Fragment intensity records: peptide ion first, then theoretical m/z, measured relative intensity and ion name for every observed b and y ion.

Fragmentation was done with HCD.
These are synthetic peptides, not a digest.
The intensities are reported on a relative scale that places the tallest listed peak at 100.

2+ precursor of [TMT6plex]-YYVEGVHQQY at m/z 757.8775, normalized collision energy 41
182.0812|9.00 y1
393.2336|41.99 b1
539.2820|4.00 b7++
556.2969|58.01 b2
575.2573|3.00 y4
603.3113|2.00 b8++
655.3653|34.01 b3
784.4079|37.01 b4
841.4293|100.00 b5
940.4977|30.00 b6
1077.5566|1.00 b7

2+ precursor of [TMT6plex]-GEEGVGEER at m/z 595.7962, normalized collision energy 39
175.1190|91.02 y1
287.1917|10.00 b1
304.1616|100.00 y2
416.2343|20.00 b2
545.2769|21.00 b3
602.2983|42.99 b4
646.3155|37.01 y6
701.3668|40.99 b5
758.3882|30.00 b6
775.3581|17.00 y7
887.4308|56.98 b7
1016.4734|33.01 b8

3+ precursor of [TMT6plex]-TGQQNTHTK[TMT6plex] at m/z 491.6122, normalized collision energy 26
307.6948|37.01 y3++
358.2186|18.99 y4++
376.2757|36.01 y1
415.2401|5.00 y5++
477.3234|100.00 y2
498.7567|37.99 b7++
516.2979|18.99 b3
549.2805|34.01 b8++
571.8094|8.00 y8++
614.3823|47.00 y3
644.3565|26.00 b4
715.4300|7.00 y4
758.3994|25.00 b5
859.4471|35.01 b6

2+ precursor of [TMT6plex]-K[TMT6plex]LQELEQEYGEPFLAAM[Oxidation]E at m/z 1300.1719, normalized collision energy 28
295.0958|18.99 y2
366.1329|15.00 y3
437.1701|14.00 y4
550.2542|18.01 y5
587.4281|7.00 b1
697.3225|2.00 y6
700.5121|5.00 b2
794.3753|98.00 y7
810.4559|16.00 b9++
828.5707|5.00 b3
838.9666|9.00 b10++
903.4879|100.00 b11++
923.4179|4.00 y8
952.0143|15.00 b12++
957.6133|8.00 b4
980.4393|9.00 y9
1025.5485|64.01 b13++
1070.6974|9.00 b5
1082.0906|66.99 b14++
1117.6091|75.98 b15++
1143.5027|6.00 y10
1153.1277|43.99 b16++
1199.7400|14.00 b6
1226.6454|18.01 b17++
1272.5453|2.00 y11
1327.7986|11.00 b7
1400.6039|2.00 y12
1456.8412|15.00 b8
1619.9045|11.00 b9
1676.9259|4.00 b10
1805.9685|22.00 b11

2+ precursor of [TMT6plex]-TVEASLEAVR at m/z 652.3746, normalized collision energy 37
175.1190|100.00 y1
274.1874|5.00 y2
331.2179|37.99 b1
345.2245|35.01 y3
373.2138|2.00 y7++
430.2863|18.01 b2
474.2671|4.00 y4
559.3289|28.00 b3
587.3511|5.00 y5
630.3660|37.01 b4
674.3832|11.00 y6
717.3980|52.00 b5
745.4203|32.01 y7
830.4821|27.00 b6
874.4629|24.00 y8
959.5247|46.00 b7
973.5313|27.00 y9
1030.5618|31.01 b8
1129.6302|20.00 b9

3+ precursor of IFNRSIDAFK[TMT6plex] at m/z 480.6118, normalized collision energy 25
261.1598|9.00 b2
262.1757|17.00 y2++
297.6943|3.00 y3++
376.2757|87.01 y1
411.7498|1.00 y5++
423.7271|15.00 b7++
459.2456|5.00 b8++
523.3442|52.98 y2
533.3163|5.00 y7++
590.3378|97.02 y8++
594.3813|24.00 y3
618.3358|11.00 b5
663.8720|100.00 y9++
709.4082|26.00 y4
731.4199|8.00 b6
846.4468|22.00 b7
917.4839|25.00 b8

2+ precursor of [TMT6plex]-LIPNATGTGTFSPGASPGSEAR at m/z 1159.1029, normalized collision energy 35
175.1190|6.00 y1
246.1561|10.00 y2
343.2543|100.00 b1
456.3383|74.02 b2
462.2307|1.00 y4
519.2521|1.00 y5
616.3049|13.00 y6
667.4340|6.00 b4
703.3369|6.00 y7
738.4711|5.00 b5
774.3741|2.00 y8
831.3955|2.00 y9
839.5188|3.00 b6
896.5403|2.00 b7
928.4483|18.99 y10
931.4374|2.00 y20++
997.5880|1.00 b8
1015.4803|10.00 y11
1054.6094|1.00 b9
1155.6571|2.00 b10
1162.5487|6.00 y12
1263.5964|3.00 y13
1302.7255|2.00 b11
1320.6179|8.00 y14
1389.7576|4.00 b12
1421.6655|3.00 y15
1478.6870|11.00 y16
1543.8318|1.00 b14
1579.7347|11.00 y17
1614.8689|1.00 b15
1650.7719|5.00 y18
1701.9009|1.00 b16
1764.8147|4.00 y19
1861.8676|62.99 y20
1974.9515|6.00 y21

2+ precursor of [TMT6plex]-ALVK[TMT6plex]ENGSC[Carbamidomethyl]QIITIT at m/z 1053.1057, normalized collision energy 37
233.1496|1.00 y2
301.2073|5.00 b1
414.2914|5.00 b2
513.3598|4.00 b3
585.8660|2.00 b7++
629.3820|5.00 b8++
709.3973|17.00 b9++
773.4266|100.00 b10++
829.9686|45.00 b11++
870.6177|2.00 b4
886.5107|15.00 b12++
937.0345|5.00 b13++
999.6603|2.00 b5
1113.7032|2.00 b6
1170.7247|2.00 b7
1257.7567|1.00 b8
1417.7874|1.00 b9
1545.8459|1.00 b10

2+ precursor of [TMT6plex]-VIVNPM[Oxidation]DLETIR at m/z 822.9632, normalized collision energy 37
175.1190|37.01 y1
288.2030|9.00 y2
329.2386|100.00 b1
389.2507|22.00 y3
442.3227|77.98 b2
495.7499|1.00 y8++
518.2933|4.00 y4
541.3911|54.00 b3
631.3774|83.01 y5
655.4340|75.00 b4
746.4043|11.00 y6
752.4868|3.00 b5
990.4924|6.00 y8
1014.5491|6.00 b7
1104.5354|6.00 y9
1203.6038|5.00 y10
1256.6758|1.00 b9
1316.6879|5.00 y11
1470.8075|1.00 b11

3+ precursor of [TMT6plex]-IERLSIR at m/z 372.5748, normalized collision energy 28
175.1190|62.99 y1
188.1212|4.00 y3++
244.6632|7.00 y4++
288.2030|20.00 y2
314.7026|64.01 b3++
322.7137|75.00 y5++
343.2543|37.01 b1
371.2447|8.00 b4++
375.2350|100.00 y3
387.2350|11.00 y6++
414.7607|64.99 b5++
471.3027|56.98 b6++
472.2969|58.98 b2
488.3191|58.01 y4
628.3979|2.00 b3
828.5141|2.00 b5

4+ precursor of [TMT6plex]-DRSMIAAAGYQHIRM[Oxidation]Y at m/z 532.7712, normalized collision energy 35
182.0812|7.00 y1
251.1528|6.00 b2++
294.6688|2.00 b3++
329.1166|1.00 y2
345.1971|5.00 b1
360.1890|2.00 b4++
368.1840|8.00 y5++
416.7310|4.00 b5++
452.2496|16.00 b6++
485.2177|8.00 y3
487.7682|38.99 b7++
510.9277|6.00 b12+++
523.2867|29.00 b8++
548.6224|2.00 b13+++
551.7975|100.00 b9++
598.3018|8.00 y4
600.6561|2.00 b14+++
633.3291|18.01 b10++
697.3584|15.00 b11++
719.3708|1.00 b4
735.3607|7.00 y5
863.4193|1.00 y6
1102.5876|6.00 b9
1265.6510|2.00 b10

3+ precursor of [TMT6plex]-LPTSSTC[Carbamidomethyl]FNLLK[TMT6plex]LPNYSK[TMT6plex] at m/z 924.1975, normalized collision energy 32
343.2543|100.00 b1
376.2757|7.69 y1
463.3078|7.69 y2
654.4080|15.38 y7++
710.9500|7.69 y8++
837.4668|84.62 y5
911.0209|53.86 b12++
950.5508|23.07 y6
967.5629|46.14 b13++
1214.6692|53.86 y17++

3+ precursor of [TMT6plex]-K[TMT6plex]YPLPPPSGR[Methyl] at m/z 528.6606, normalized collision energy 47
189.1346|35.01 y1
215.6241|5.00 y4++
246.1561|5.00 y2
264.1505|17.00 y5++
294.2177|70.02 b1++
312.6768|4.00 y6++
333.1881|5.00 y3
375.7494|100.00 b2++
424.2757|18.01 b3++
430.2408|37.99 y4
480.8178|32.01 b4++
527.2936|38.99 y5
587.4281|25.00 b1
624.3464|42.99 y6
737.4304|3.00 y7
750.4915|9.00 b2
834.4832|9.00 y8
847.5442|1.00 b3
960.6282|1.00 b4
997.5466|3.00 y9